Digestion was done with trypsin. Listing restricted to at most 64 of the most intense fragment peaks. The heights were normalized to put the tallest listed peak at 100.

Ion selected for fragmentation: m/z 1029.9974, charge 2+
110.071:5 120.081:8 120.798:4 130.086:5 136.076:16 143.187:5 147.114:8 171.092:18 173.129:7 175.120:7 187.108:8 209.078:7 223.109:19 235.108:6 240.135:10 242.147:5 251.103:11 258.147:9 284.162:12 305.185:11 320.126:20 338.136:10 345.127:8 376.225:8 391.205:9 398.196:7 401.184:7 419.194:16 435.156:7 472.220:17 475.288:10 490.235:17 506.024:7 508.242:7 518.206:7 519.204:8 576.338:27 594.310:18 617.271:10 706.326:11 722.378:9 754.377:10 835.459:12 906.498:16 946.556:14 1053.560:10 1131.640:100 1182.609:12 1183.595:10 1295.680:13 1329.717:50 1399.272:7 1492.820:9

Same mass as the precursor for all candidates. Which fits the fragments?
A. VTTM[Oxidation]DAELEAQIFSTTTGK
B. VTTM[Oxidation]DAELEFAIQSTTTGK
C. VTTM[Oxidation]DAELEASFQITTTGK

Option B: VTTM[Oxidation]DAELEFAIQSTTTGK. b and y ions matched: 6 for A, 9 for B and 5 for C.

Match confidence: very strong
Fragment ions: 594.310 y6 | 906.498 y9 | 1295.680 y12 | 1182.609 y11 | 284.162 b3-H2O | 835.459 y8 | 305.185 y3 | 1053.560 y10 | 617.271 b6-H2O | 722.378 y7 | 147.114 y1 | 120.081 immonium F | 187.108 y2-NH3 | 435.156 internal TM[Oxidation]DA | 173.129 a2 | 130.086 y1-NH3